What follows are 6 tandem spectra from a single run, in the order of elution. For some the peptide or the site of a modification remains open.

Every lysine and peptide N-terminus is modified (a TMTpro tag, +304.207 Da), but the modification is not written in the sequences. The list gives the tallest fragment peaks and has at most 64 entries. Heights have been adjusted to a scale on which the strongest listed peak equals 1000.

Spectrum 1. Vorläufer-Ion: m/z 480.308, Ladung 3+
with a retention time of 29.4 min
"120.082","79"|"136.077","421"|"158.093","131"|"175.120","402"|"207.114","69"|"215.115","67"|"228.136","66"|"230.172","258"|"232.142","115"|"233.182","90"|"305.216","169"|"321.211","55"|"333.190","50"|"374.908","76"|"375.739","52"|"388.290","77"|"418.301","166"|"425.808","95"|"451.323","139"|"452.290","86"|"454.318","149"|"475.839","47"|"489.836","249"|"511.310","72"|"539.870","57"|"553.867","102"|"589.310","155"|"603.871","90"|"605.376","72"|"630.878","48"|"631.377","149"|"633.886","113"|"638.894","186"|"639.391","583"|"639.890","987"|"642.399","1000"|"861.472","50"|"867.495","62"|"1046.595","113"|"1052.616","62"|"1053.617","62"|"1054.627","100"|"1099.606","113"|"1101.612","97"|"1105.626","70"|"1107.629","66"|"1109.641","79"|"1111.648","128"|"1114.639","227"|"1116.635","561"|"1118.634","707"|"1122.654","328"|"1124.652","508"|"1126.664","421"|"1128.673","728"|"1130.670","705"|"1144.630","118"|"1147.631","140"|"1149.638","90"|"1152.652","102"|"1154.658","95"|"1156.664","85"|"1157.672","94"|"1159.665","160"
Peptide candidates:
1) LKGAQTGR - 0.90
Formula: C50[13C]14H113N15[15N]4O17
Calculated mass: 1437.8913 Da
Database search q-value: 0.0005
Annotation:
- y1-NH3, 158.093
- y1, 175.120
- y2-NH3, 215.115
- y2, 232.142
- intact tag, 305.216
- y3, 333.190
- b1, 418.301
- b2^2, 425.808
- b3^2, 454.318
- b4^2, 489.836
- y7^2, 511.310
- b5^2, 553.867
- y6, 589.310

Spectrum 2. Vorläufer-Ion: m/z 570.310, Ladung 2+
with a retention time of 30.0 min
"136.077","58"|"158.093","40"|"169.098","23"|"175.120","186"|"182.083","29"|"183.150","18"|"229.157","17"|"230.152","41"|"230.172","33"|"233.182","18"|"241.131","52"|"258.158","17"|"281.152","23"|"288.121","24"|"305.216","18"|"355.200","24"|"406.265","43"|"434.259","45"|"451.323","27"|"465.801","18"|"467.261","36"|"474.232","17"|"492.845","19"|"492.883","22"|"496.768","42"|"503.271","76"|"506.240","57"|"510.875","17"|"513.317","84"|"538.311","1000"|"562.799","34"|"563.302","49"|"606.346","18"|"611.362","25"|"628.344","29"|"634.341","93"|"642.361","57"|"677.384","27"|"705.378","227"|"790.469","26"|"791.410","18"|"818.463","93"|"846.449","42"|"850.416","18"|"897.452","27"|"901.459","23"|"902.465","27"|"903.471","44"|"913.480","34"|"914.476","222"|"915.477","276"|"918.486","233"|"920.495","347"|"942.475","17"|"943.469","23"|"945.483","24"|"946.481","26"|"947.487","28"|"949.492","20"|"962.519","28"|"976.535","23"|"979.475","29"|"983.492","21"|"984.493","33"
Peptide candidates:
1) EEAALM(ox)R - 0.98
Formula: C41[13C]7H83N11[15N]2O16S
Calculated mass: 1138.5977 Da
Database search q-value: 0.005
Annotation:
- y1-NH3, 158.093
- y1, 175.120
- y2-CH4SO, 258.158
- intact tag, 305.216
- a1, 406.265
- b1, 434.259
- y5-CH4SO, 513.317
- parent-CH4SO^2, 538.311
- b2, 563.302
- a3, 606.346
- b3, 634.341
- y6-CH4SO, 642.361
- a4, 677.384
- b4, 705.378
- a5, 790.469
- b5, 818.463
- b6-H2O, 947.487

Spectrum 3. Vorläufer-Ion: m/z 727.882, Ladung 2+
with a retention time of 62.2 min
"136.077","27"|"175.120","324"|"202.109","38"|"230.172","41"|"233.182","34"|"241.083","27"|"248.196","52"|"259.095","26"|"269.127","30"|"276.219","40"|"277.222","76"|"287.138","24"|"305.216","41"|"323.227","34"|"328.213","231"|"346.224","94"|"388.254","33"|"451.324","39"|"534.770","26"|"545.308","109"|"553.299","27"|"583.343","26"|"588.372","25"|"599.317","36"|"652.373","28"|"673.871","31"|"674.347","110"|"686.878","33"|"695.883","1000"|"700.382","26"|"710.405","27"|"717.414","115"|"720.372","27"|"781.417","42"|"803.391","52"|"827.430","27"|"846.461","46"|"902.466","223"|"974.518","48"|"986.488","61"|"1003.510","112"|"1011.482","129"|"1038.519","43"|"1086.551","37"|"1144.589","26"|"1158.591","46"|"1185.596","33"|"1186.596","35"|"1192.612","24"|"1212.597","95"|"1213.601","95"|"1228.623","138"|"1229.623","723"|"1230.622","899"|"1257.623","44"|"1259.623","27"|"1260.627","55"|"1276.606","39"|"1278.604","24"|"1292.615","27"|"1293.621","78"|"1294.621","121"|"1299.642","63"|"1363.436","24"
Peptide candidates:
1) M(ox)TVEEQLER - 0.99
Formula: C54[13C]7H104N14[15N]2O22S
Calculated mass: 1453.7407 Da
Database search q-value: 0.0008
Annotation:
- y1, 175.120
- y2-NH3, 287.138
- intact tag, 305.216
- y4, 545.308
- b2, 553.299
- b3-CH4SO, 588.372
- b3, 652.373
- y5, 674.347
- parent-CH4SO^2, 695.883
- b4-CH4SO, 717.414
- b4, 781.417
- y6, 803.391
- b5-CH4SO, 846.461
- y7, 902.466
- b6-CH4SO, 974.518
- y8-NH3, 986.488
- y8, 1003.510
- b6, 1038.519

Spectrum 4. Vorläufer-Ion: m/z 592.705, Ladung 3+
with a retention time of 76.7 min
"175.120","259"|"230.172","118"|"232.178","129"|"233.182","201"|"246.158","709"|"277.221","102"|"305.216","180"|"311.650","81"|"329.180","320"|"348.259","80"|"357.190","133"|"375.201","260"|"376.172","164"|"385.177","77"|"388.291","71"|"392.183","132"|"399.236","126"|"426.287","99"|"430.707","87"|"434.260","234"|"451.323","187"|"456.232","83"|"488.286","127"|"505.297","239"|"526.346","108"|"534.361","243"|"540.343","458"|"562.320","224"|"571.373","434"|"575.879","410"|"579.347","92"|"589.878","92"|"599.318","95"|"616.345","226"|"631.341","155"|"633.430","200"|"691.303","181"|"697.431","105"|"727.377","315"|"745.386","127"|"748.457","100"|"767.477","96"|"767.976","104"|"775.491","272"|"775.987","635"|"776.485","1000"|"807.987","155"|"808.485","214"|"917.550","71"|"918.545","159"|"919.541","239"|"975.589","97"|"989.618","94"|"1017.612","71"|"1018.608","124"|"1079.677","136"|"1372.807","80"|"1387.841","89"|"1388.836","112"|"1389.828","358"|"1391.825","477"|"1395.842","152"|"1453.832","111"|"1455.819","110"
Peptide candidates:
1) KNLDVM(ox)K - 0.75
2) ENVKVM(ox)K - 0.10
The evidence is split between these peptides.
Annotation, taking the likeliest candidate:
- intact tag, 305.216
- b2^2, 426.287
- y1, 451.323
- y2-CH4SO, 534.361
- b4^2, 540.343
- parent-CH4SO^3, 571.373
- b5^2, 589.878
- y3-CH4SO, 633.430
- y3, 697.431
- y4-CH4SO, 748.457
- y6-CH4SO, 975.589
- b4, 1079.677

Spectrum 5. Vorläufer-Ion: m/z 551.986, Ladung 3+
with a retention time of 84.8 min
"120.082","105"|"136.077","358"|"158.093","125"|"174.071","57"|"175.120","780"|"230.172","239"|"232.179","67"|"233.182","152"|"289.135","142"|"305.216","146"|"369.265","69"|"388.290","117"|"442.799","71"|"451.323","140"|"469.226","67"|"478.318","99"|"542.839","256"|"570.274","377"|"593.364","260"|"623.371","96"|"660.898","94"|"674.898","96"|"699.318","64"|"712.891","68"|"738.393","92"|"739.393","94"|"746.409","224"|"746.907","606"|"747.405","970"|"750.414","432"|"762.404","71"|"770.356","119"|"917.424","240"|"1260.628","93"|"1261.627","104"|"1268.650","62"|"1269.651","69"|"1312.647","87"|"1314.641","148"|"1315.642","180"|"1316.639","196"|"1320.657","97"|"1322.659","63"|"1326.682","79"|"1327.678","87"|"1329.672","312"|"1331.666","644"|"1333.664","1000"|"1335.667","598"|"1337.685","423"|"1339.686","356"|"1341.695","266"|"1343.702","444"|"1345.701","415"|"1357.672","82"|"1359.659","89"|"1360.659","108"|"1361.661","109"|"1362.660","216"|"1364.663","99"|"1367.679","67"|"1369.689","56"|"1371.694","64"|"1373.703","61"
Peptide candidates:
1) KFAETYMR - 0.99
Formula: C63[13C]14H122N14[15N]4O19S
Calculated mass: 1652.9205 Da
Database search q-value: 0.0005
Annotation:
- immonium F, 120.082
- immonium Y, 136.077
- y1-NH3, 158.093
- y1, 175.120
- y2-NH3, 289.135
- intact tag, 305.216
- b1^2, 369.265
- b2^2, 442.799
- y3, 469.226
- b3^2, 478.318
- b4^2, 542.839
- y4, 570.274
- b5^2, 593.364
- b6^2, 674.898
- y5, 699.318
- y6, 770.356
- y7, 917.424

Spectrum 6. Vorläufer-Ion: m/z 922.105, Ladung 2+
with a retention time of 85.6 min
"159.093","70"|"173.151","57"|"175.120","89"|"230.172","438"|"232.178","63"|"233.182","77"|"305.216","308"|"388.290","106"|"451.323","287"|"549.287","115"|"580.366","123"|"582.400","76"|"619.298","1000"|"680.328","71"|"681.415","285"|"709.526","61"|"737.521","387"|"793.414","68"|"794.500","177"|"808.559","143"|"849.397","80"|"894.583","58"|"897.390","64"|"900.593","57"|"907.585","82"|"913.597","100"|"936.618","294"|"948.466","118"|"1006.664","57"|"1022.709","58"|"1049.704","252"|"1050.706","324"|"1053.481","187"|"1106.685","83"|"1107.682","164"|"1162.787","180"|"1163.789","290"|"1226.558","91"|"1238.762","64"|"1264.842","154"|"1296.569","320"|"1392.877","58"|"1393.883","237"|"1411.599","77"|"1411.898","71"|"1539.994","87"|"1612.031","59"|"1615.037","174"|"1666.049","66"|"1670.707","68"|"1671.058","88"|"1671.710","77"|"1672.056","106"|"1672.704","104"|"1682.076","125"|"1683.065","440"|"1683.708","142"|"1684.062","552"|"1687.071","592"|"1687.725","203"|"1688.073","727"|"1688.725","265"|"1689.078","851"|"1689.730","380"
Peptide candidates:
1) KAQIITEK - 0.99
Formula: C65[13C]21H150N14[15N]6O22
Calculated mass: 1842.1760 Da
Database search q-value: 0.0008
Annotation:
- intact tag, 305.216
- y1, 451.323
- y2, 580.366
- y3, 681.415
- a1, 709.526
- b1, 737.521
- y4, 794.500
- b2, 808.559
- y5, 907.585
- b3, 936.618
- b4, 1049.704
- b4 isotope, 1050.706
- y7, 1106.685
- b5, 1162.787
- b7, 1392.877

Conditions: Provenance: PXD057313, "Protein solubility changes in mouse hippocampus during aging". The sample was taken from Mus musculus. Hippocampal tissue fractions run on short gels, in-gel trypsin digestion, TMT18-plex labelling, pooled, basic pH RP fractionation, nano C18 90 min gradient LC-MS/MS on Orbitrap Exploris 480, data-dependent HCD. Experimental condition: run type: fraction series; material: hippocampus; fraction: 15. The sample was digested using trypsin. Mass spectrometer: Orbitrap Exploris 480. Fragmentation method: HCD.